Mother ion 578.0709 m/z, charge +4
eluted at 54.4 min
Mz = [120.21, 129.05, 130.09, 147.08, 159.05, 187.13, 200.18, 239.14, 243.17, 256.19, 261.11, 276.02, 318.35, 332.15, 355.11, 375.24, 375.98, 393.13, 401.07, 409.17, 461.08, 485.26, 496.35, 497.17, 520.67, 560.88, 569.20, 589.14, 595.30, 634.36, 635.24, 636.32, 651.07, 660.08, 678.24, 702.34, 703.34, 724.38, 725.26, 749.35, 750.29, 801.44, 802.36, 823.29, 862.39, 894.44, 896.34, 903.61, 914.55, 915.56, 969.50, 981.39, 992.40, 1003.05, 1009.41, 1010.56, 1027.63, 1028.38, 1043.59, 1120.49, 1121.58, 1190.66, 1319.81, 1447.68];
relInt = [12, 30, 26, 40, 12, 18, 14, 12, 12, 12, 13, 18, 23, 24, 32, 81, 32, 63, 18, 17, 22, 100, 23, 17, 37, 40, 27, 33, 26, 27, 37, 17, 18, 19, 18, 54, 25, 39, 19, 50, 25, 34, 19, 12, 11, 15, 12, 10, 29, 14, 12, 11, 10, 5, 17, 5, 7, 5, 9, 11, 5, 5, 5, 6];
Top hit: VRHIENLEEFQLVLKEAGGK, probability 99%
PTMs: none
Formula: C103H169N29O31
Calculated mass: 2308.2539 Da
Error: +0.2 ppm
Share of listed intensity explained: 63%
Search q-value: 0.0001
Protein match: MGC80314 protein (XB5909790.S, Q6GQ64)
Protein positions: 2-21
Organism: Xenopus laevis
Measured neutral mass: 2308.254 Da
Order taken from the database: V1-R2, I4-E5
Annotated peaks:
129.05,y1-H2O or b2 2+
147.08,y1
187.13,y2-NH3
239.14,b2-NH3
243.17,y3-H2O
256.19,b2
261.11,y3
318.35,b5 2+
332.15,y4
375.24,b6 2+ or b3-H2O
393.13,b3
461.08,y5
496.35,b8 2+
560.88,b9 2+
589.14,y6
595.30,y11 2+
634.36,b10 2+
635.24,b5
636.32,b5 isotope
651.07,y12-H2O 2+
660.08,y12 2+ or b16 3+
702.34,y7
703.34,y7 isotope
724.38,y13 2+
749.35,b6
750.29,b6 isotope
801.44,y8
802.36,y8 isotope
862.39,b7
914.55,y9
915.56,y9 isotope
1027.63,y18 2+
1120.49,b9
1121.58,b9 isotope
1447.68,y13

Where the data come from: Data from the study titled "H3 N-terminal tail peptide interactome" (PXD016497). The sample material stems from Xenopus laevis. The sample: material: egg extract; extract: biotinylated H3.3 N-terminal tail peptide pull-down, streptavidin beads. Proteins were subjected to digestion with trypsin. The instrument was Orbitrap Fusion, and the fragmentation method was HCD. Fragment m/z values are accurate only to about 0.5.